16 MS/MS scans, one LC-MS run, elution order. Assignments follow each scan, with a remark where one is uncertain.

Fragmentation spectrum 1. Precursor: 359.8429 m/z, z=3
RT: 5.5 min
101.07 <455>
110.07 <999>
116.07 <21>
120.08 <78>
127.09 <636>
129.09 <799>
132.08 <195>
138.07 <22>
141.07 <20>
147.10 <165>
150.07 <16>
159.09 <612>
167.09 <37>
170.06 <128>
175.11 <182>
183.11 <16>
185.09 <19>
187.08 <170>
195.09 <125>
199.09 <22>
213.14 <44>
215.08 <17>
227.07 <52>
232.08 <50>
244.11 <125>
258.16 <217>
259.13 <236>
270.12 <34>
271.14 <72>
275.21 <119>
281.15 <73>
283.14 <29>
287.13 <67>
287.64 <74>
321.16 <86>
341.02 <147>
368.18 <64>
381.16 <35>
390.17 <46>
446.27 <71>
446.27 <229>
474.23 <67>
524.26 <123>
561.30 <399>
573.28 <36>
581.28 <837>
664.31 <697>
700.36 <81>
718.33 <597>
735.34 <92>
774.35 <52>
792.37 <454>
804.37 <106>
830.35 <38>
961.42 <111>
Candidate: VWGACN[Deamidated]GNKK
Reliability: firm, 98%
Other contenders: n/a
Modifications: deamidation on N6; Calculated monoisotopic mass: 1076.5073 Da; Error: -0.4 ppm; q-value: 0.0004; Measured neutral mass: 1076.507 Da
Interpreted peaks: y2 at 275.21, y4 at 446.27, y5 at 561.30, y5++ at 281.15, y6 at 664.31, y7 at 735.34, y7++ at 368.18, y8 at 792.37, y9-NH3 at 961.42, a2 at 258.16, imm W at 159.09

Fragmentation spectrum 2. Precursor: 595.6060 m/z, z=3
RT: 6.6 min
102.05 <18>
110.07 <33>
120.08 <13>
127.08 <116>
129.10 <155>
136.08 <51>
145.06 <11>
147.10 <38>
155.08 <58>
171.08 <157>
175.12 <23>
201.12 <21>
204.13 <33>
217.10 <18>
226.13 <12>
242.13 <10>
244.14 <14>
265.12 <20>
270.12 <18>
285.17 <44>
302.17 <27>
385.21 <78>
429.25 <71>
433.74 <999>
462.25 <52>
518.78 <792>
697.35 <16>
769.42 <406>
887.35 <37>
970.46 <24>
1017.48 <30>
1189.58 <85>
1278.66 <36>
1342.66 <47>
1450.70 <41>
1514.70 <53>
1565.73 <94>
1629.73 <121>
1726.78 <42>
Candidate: TVTFSGIDDVEADEER with an M+2 precursor
Reliability: speculative, 35%
Other contenders: none of these [fair, 65%]
Measured neutral mass: 1783.796 Da (M+2 peak)
Interpreted peaks: y1 at 175.12, y3++ at 217.10, b2 at 201.12, b3 at 302.17, b10-H2O at 1017.48, imm E at 102.05, imm F at 120.08

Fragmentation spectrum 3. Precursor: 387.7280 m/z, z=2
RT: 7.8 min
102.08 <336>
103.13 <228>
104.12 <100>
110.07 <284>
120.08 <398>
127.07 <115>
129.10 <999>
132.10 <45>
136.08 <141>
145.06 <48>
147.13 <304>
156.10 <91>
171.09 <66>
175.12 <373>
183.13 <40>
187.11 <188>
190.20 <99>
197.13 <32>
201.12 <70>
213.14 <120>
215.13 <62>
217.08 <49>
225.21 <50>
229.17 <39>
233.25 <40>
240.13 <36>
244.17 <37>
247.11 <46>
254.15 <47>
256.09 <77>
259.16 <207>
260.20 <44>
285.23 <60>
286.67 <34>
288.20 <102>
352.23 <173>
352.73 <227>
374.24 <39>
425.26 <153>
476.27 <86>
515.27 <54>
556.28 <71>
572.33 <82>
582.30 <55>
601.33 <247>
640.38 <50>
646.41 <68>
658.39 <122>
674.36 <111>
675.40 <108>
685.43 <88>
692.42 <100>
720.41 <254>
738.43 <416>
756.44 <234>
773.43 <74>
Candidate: VPGNFKL
Reliability: fair, 65%
Other contenders: none of these [speculative, 35%]
Measured neutral mass: 773.441 Da
Interpreted peaks: y1 at 132.10, y2 at 260.20, b2 at 197.13, b3 at 254.15, b5 at 515.27, imm F at 120.08

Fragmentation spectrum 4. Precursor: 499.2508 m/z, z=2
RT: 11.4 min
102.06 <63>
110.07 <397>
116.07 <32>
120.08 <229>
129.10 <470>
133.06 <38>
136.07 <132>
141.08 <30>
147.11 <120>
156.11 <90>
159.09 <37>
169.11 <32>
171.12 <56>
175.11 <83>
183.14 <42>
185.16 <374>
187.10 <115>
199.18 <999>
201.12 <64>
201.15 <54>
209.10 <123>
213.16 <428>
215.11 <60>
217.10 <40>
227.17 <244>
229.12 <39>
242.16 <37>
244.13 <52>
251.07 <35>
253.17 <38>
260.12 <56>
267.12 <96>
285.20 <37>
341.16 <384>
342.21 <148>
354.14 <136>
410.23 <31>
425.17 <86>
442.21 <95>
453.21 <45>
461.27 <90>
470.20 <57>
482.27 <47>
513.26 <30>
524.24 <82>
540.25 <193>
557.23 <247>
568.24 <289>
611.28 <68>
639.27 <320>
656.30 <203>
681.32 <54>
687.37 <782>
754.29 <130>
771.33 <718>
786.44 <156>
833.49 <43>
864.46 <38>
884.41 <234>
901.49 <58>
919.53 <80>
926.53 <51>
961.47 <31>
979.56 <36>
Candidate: LLDVSEHAN
Reliability: firm, 99%
Other contenders: n/a
Modifications: none; Calculated monoisotopic mass: 996.4876 Da; Error: -0.6 ppm; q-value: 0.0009; Measured neutral mass: 996.487 Da; Cleavage: one end was not made by the enzyme
Interpreted peaks: y1 at 133.06, y3 at 341.16, y4 at 470.20, y5 at 557.23, y6 at 656.30, y7 at 771.33, y8 at 884.41, b3 at 342.21, y6-NH3 at 639.27, y7-NH3 at 754.29, a2 at 199.18, internal SEH at 354.14, internal VSEH at 453.21, imm E at 102.06, imm H at 110.07

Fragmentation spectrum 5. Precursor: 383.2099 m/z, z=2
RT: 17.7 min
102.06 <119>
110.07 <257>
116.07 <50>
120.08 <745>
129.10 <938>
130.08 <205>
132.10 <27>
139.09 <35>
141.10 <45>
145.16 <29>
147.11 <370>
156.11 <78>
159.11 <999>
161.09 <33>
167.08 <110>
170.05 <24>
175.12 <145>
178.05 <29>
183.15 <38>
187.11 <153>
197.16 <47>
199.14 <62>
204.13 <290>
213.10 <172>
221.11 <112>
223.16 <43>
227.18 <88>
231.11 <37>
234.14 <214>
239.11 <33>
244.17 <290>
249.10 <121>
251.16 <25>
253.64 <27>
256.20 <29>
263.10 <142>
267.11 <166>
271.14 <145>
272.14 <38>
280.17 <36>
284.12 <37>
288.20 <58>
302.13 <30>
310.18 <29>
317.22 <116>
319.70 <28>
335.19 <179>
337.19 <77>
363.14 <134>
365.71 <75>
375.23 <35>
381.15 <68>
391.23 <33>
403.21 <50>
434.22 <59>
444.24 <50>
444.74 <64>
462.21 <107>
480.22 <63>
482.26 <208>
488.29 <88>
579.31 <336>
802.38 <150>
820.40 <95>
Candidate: SVDFIGK
Reliability: good, 95%
Other contenders: n/a
Modifications: none; Calculated monoisotopic mass: 764.4069 Da; Error: -2.1 ppm; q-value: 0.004; Measured neutral mass: 764.405 Da
Interpreted peaks: y1 at 147.11, y2 at 204.13, y3 at 317.22, y5 at 579.31, b2 at 187.11, b3 at 302.13, y1-H2O at 129.10, b3-H2O at 284.12, a2 at 159.11, imm F at 120.08

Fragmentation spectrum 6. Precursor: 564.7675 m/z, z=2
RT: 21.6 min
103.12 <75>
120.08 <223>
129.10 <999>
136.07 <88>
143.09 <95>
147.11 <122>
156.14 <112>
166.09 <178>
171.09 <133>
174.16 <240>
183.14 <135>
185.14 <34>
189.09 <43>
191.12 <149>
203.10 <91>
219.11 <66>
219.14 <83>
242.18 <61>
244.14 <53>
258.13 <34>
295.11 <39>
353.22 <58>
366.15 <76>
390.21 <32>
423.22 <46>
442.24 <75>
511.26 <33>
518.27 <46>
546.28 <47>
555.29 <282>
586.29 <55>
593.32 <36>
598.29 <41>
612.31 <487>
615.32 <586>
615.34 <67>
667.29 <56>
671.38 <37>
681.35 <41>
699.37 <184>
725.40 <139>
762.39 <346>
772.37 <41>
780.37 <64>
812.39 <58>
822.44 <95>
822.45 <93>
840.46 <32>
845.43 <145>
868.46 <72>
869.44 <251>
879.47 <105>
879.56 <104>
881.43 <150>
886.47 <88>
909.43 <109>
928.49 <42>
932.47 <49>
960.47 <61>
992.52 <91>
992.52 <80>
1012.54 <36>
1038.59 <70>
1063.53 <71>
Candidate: AFM[Oxidation]FPQSQR with an M+1 precursor
Reliability: firm, 99%
Other contenders: n/a
Modifications: oxidation on M3; Calculated monoisotopic mass: 1126.5230 Da; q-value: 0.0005; Measured neutral mass: 1127.520 Da (M+1 peak)
Interpreted peaks: y3 at 390.21, y4 at 518.27, y5 at 615.32, y6 at 762.39, y7 at 909.43, b2 at 219.11, b3 at 366.15, y5-NH3 at 598.29, y7-CH4SO at 845.43, a2 at 191.12, imm F at 120.08

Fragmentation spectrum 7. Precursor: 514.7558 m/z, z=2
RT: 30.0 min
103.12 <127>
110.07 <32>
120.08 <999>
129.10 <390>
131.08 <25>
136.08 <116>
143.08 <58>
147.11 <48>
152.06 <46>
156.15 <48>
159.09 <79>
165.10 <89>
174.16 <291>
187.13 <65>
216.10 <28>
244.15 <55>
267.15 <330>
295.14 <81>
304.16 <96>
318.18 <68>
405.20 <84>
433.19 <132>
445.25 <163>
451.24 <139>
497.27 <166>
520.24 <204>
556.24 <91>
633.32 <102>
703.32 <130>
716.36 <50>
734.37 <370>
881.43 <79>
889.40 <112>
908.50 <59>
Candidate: FFTLSN[Deamidated]GNK
Reliability: good, 95%
Other contenders: n/a
Modifications: deamidation on N6; Calculated monoisotopic mass: 1027.4975 Da; Error: -0.4 ppm; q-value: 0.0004; Measured neutral mass: 1027.497 Da
Interpreted peaks: y1 at 147.11, y3 at 318.18, y5 at 520.24, y6 at 633.32, y7 at 734.37, y8 at 881.43, b2 at 295.14, y1-H2O at 129.10, y7-H2O at 716.36, a2 at 267.15, imm F at 120.08

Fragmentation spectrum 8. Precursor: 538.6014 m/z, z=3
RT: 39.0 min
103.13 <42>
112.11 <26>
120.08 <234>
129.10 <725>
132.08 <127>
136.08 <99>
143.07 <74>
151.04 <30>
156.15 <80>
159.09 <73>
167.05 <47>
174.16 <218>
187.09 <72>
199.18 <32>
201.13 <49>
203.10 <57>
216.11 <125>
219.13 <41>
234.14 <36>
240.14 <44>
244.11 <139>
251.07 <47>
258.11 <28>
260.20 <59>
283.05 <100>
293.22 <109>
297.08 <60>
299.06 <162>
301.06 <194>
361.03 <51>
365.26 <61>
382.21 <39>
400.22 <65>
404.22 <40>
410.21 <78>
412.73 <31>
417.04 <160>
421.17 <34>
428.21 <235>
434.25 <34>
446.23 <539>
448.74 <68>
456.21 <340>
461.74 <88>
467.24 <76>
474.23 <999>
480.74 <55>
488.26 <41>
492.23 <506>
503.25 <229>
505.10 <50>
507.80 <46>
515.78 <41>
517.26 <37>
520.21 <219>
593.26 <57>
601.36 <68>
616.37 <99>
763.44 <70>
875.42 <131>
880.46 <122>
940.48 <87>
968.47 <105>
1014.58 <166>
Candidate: YEQTAEQFLGADIK with an M+1 precursor
Reliability: fair, 65%
Other contenders: none of these [speculative, 35%]
Measured neutral mass: 1612.782 Da (M+1 peak)
Interpreted peaks: y2 at 260.20, y6 at 616.37, y7 at 763.44, b3 at 421.17, b5 at 593.26, imm F at 120.08, imm Y at 136.08

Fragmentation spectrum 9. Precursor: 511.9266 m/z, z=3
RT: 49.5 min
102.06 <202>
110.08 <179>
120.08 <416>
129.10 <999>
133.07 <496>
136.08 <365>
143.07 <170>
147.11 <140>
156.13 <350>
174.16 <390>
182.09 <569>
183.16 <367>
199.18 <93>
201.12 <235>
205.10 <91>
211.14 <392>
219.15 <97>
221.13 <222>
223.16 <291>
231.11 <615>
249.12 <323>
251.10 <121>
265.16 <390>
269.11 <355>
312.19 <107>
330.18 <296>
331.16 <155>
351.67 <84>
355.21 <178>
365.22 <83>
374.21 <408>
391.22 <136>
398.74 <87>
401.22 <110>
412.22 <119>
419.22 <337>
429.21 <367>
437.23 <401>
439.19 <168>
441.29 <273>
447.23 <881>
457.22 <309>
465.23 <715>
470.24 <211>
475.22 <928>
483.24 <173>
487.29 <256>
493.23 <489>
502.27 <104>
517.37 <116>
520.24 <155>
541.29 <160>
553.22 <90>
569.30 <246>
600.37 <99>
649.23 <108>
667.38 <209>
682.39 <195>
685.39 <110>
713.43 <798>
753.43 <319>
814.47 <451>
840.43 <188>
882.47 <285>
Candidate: TN[Deamidated]STFVEALVDHAK with an M+1 precursor
Reliability: good, 90%
Other contenders: n/a
Modifications: deamidation on N2; Calculated monoisotopic mass: 1531.7518 Da; Measured neutral mass: 1532.758 Da (M+1 peak)
Interpreted peaks: y1 at 147.11, y3 at 355.21, y4 at 470.24, y5 at 569.30, y6 at 682.39, y7 at 753.43, y8 at 882.47, y1-H2O at 129.10, y2-NH3 at 201.12, imm E at 102.06, imm F at 120.08

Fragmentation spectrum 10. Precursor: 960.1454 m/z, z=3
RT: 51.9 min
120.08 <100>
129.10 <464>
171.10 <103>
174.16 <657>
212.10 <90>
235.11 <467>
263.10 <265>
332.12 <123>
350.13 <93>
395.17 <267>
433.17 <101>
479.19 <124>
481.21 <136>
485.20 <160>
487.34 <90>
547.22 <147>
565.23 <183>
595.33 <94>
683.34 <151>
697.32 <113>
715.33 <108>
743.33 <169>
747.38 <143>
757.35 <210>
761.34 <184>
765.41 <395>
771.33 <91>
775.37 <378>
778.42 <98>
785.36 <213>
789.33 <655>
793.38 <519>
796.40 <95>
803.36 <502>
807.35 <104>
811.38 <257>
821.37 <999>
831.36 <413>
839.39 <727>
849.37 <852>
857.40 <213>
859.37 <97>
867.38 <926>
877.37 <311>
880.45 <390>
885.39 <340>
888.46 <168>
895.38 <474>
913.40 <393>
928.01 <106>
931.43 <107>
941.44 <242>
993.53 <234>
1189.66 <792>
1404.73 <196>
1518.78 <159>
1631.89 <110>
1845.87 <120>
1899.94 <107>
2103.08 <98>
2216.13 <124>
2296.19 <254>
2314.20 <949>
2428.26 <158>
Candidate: DFSTNPNSADVVLNSQPVLN[Deamidated]YDALRK
Reliability: firm, 98%
Other contenders: n/a
Modifications: deamidation on N20; Calculated monoisotopic mass: 2877.4145 Da; Error: -0.0 ppm; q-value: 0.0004; Measured neutral mass: 2877.414 Da
Interpreted peaks: y4 at 487.34, y6 at 765.41, y7 at 880.45, y8 at 993.53, y10 at 1189.66, y10++ at 595.33, y12 at 1404.73, y13 at 1518.78, y14 at 1631.89, y19 at 2103.08, y21 at 2314.20, y22 at 2428.26, b2 at 263.10, b3 at 350.13, b5 at 565.23, y1-H2O at 129.10, y21-H2O at 2296.19, b3-H2O at 332.12, b4-H2O at 433.17, b5-H2O at 547.22, a2 at 235.11, internal PNSAD at 485.20, imm F at 120.08

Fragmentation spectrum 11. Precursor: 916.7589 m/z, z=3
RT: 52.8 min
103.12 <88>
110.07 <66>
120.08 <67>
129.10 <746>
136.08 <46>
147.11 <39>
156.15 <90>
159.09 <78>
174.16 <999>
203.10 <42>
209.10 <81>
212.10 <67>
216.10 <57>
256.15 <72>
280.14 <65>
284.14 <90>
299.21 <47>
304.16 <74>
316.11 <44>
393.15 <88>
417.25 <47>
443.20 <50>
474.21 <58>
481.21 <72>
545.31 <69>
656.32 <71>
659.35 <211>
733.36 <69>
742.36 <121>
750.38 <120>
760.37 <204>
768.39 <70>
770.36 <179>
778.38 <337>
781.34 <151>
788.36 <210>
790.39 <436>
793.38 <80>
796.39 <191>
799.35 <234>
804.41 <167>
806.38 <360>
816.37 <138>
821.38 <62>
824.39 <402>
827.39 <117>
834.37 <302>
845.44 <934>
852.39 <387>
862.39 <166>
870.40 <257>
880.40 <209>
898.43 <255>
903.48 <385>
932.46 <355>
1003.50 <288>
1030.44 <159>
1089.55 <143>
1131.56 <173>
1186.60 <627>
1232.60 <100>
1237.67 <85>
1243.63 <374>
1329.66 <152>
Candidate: QSEEEN[Deamidated]WISVTNPTQAGACGNILER with an M+1 precursor
Reliability: tentative, 55%
Other contenders: QSEEENWISVTN[Deamidated]PTQAGACGNILER with an M+1 precursor [speculative, 30%]; none of these [speculative, 15%]
Measured neutral mass: 2747.255 Da (M+1 peak)
Interpreted peaks for the first candidate: y2 at 304.16, y3 at 417.25, y7 at 804.41, y9 at 932.46, y10 at 1003.50, y11 at 1131.56, y12 at 1232.60, y13 at 1329.66, b2 at 216.10, y13-H2O++ at 656.32, imm W at 159.09

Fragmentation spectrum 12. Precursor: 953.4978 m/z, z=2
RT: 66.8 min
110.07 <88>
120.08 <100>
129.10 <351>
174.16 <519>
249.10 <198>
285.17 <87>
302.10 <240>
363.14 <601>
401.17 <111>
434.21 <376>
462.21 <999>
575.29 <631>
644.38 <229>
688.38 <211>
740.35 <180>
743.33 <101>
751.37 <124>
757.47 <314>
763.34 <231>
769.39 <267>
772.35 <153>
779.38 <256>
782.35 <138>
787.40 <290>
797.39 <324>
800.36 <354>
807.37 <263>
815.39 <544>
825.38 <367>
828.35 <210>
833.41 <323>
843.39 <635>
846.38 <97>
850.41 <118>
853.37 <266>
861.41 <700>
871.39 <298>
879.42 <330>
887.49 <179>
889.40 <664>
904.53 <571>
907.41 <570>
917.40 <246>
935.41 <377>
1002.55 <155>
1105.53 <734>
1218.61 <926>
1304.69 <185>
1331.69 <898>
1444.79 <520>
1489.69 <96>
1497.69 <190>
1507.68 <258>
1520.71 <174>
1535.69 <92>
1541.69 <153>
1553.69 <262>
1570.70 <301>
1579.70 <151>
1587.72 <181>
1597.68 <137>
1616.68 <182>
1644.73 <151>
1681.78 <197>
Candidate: Q[Ammonia-loss]HNVLLICDEIQTGIAR
Reliability: speculative, 20%
Other contenders: QHN[Ammonia-loss]VLLICDEIQTGIAR [speculative, 20%]; none of these [tentative, 60%]
The site of the modification is ambiguous.
Measured neutral mass: 1904.981 Da
Interpreted peaks for the first candidate: y8 at 887.49, y10 at 1105.53, y11 at 1218.61, y12 at 1331.69, y13 at 1444.79, b2 at 249.10, b3 at 363.14, b4 at 462.21, b5 at 575.29, b6 at 688.38, a4 at 434.21, imm H at 110.07

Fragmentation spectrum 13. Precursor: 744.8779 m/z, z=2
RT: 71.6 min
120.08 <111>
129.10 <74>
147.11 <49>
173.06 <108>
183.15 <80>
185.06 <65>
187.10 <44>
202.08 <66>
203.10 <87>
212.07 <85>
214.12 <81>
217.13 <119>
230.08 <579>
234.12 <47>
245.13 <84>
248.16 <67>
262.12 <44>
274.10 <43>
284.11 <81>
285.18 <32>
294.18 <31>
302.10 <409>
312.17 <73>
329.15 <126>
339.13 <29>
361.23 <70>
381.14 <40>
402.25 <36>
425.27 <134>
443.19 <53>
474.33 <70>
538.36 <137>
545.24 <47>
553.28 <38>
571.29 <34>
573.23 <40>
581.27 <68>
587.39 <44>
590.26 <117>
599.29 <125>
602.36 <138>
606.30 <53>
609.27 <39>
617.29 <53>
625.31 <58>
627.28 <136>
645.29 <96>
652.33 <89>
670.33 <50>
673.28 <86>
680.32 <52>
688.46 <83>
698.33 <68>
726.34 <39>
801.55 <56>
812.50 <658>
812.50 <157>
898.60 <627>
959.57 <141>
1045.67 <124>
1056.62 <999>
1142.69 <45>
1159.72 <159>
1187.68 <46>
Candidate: N[Deamidated]GEMPFPISLAVGR
Reliability: firm, 98%
Other contenders: n/a
Modifications: deamidation on N1; Calculated monoisotopic mass: 1487.7443 Da; Error: -2.0 ppm; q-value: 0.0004; Measured neutral mass: 1487.741 Da
Interpreted peaks: y4 at 402.25, y6 at 602.36, y8 at 812.50, y9 at 959.57, y10 at 1056.62, b2 at 173.06, b3 at 302.10, a3 at 274.10, imm F at 120.08

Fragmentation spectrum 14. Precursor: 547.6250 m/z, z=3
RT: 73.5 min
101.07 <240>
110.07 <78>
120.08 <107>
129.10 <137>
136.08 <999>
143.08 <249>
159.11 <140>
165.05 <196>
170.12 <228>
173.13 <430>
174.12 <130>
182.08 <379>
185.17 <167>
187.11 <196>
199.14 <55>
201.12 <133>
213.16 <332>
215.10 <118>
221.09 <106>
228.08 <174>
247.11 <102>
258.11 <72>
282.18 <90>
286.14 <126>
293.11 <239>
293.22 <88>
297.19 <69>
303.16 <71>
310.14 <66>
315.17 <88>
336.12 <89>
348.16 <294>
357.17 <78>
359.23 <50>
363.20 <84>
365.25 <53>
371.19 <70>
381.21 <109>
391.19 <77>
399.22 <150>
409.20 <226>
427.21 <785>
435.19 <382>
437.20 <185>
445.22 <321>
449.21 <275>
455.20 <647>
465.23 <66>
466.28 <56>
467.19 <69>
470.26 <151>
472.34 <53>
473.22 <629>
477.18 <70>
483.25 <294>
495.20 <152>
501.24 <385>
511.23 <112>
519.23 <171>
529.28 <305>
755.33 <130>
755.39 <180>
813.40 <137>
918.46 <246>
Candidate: IVEQLGDYLISVQY with an M+1 precursor
Reliability: firm, 99%
Other contenders: n/a
Modifications: none; Calculated monoisotopic mass: 1638.8505 Da; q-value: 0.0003; Measured neutral mass: 1639.853 Da (M+1 peak)
Interpreted peaks: y1 at 182.08, b2 at 213.16, b4 at 470.26, b7 at 755.39, b8 at 918.46, y2-NH3 at 293.11, a2 at 185.17, internal LGD at 286.14, internal SVQ at 315.17, internal GDY at 336.12, internal EQL at 371.19, internal LGDY at 449.21, imm Q at 101.07, imm Y at 136.08

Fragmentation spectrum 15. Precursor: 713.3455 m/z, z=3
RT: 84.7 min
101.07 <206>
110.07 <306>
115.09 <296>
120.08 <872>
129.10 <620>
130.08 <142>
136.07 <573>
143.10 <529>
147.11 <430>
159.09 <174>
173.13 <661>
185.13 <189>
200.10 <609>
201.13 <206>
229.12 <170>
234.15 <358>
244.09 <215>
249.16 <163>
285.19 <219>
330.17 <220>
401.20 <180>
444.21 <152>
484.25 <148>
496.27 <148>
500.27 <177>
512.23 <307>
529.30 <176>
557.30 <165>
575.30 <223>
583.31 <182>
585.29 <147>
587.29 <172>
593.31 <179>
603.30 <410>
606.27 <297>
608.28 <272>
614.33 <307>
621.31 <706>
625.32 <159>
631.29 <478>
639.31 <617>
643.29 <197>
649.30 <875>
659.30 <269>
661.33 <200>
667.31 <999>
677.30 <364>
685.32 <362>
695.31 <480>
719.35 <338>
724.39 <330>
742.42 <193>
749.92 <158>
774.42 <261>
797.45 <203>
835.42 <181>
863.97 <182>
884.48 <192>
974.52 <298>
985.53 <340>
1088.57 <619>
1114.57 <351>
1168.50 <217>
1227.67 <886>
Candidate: DSIQEYIDSSFQVLYDSK with an M+1 precursor
Reliability: good, 85%
Other contenders: none of these [speculative, 15%]
Modifications: none; Calculated monoisotopic mass: 2135.9899 Da; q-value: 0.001; Measured neutral mass: 2137.015 Da (M+1 peak)
Interpreted peaks: y1 at 147.11, y2 at 234.15, y4 at 512.23, y5 at 625.32, y6 at 724.39, y8++ at 500.27, y10++ at 587.29, b4 at 444.21, y1-H2O at 129.10, y5-NH3 at 608.28, y7-NH3 at 835.42, imm Q at 101.07, imm F at 120.08, imm Y at 136.07

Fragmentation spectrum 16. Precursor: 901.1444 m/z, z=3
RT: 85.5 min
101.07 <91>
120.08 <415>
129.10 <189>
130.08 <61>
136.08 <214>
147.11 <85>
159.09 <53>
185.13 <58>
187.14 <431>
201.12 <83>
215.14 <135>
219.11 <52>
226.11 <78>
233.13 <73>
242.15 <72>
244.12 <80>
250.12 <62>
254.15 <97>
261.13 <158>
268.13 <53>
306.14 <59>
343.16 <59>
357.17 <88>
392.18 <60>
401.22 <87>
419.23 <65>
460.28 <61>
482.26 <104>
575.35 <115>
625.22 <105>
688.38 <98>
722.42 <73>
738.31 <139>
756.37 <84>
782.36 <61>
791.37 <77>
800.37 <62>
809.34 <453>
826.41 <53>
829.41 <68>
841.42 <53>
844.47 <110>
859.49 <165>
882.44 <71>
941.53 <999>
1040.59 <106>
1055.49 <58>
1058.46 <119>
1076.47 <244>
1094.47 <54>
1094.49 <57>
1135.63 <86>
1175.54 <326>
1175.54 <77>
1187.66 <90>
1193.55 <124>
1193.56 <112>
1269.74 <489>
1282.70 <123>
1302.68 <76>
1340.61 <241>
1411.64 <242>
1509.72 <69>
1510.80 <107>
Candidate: TLNDLQLDYLDLFYIHFPLAFK with an M+2 precursor
Reliability: good, 90%
Other contenders: n/a
Modifications: none; Calculated monoisotopic mass: 2698.4047 Da; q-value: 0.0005; Measured neutral mass: 2700.411 Da (M+2 peak)
Interpreted peaks: y1 at 147.11, y5 at 575.35, y6 at 722.42, y7 at 859.49, y9 at 1135.63, y10 at 1282.70, y12 at 1510.80, b2 at 215.14, a2 at 187.14, internal LND at 343.16, internal DLQ at 357.17, internal LDY at 392.18, imm Q at 101.07, imm F at 120.08, imm Y at 136.08

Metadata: The digest was prepared with trypsin.